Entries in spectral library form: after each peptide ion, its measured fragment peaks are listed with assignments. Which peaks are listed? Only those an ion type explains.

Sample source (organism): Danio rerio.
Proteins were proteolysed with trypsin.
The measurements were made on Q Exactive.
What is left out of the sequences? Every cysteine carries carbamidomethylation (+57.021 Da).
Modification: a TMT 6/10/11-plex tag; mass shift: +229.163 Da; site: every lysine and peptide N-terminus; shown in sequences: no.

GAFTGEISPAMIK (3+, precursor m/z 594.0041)
BEGIN PEAKS
102.055; 13 "E immonium"
120.081; 10 "F immonium"
141.102; 24 "internal-PA-CO"
157.097; 8 "internal-SP-CO"
169.097; 29 "internal-PA"
185.092; 11 "internal-SP"
187.071; 11 "internal-GE"
230.170; 45 "tag ion"
256.129; 12 "internal-SPA"
287.192; 9 "b1"
300.138; 9 "internal-PAM"
330.233; 9 "a2"
358.229; 25 "b2"
376.276; 68 "y1"
477.303; 10 "a3"
489.360; 49 "y2"
505.297; 26 "b3"
578.348; 6 "a4"
606.345; 23 "b4"
620.401; 38 "y3"
635.371; 4 "a5"
663.366; 46 "b5"
691.438; 31 "y4"
764.414; 50 "a6"
788.490; 25 "y5"
792.409; 100 "b6"
875.522; 5 "y6"
877.501; 5 "a7"
905.494; 8 "b7"
974.516; 8 "b8-H2O"
992.523; 7 "b8"
END PEAKS
Est. probability: 99%

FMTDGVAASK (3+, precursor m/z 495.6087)
BEGIN PEAKS
230.170; 87 "tag ion"
376.276; 49 "y1"
377.239; 26 "b1"
463.308; 100 "y2"
508.279; 29 "b2"
534.344; 45 "y3"
605.384; 28 "y4"
724.355; 72 "b4"
781.376; 83 "b5"
END PEAKS
Est. probability: 99%

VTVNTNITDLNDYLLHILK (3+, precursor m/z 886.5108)
BEGIN PEAKS
110.072; 50 "H immonium"
223.156; 16 "internal-LH-CO"
230.171; 58 "tag ion"
251.151; 18 "internal-LH"
301.244; 10 "a1"
329.238; 38 "b1"
376.276; 87 "y1"
430.287; 35 "b2"
489.360; 100 "y2"
529.356; 29 "b3"
602.445; 65 "y3"
643.396; 57 "b4"
739.502; 55 "y4"
744.443; 32 "b5"
852.587; 16 "y5"
858.489; 61 "b6"
971.571; 32 "b7"
1187.648; 30 "b9"
END PEAKS
Est. probability: 99%

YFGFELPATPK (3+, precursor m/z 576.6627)
BEGIN PEAKS
120.081; 46 "F immonium"
136.076; 11 "Y immonium"
141.103; 20 "internal-PA-CO"
169.098; 16 "internal-PA"
230.171; 100 "tag ion"
376.277; 52 "y1"
393.235; 39 "b1"
473.330; 97 "y2"
574.376; 16 "y3"
597.325; 63 "b3"
716.397; 20 "a4"
744.393; 48 "b4"
845.437; 32 "a5"
873.437; 69 "b5"
END PEAKS
Est. probability: 99%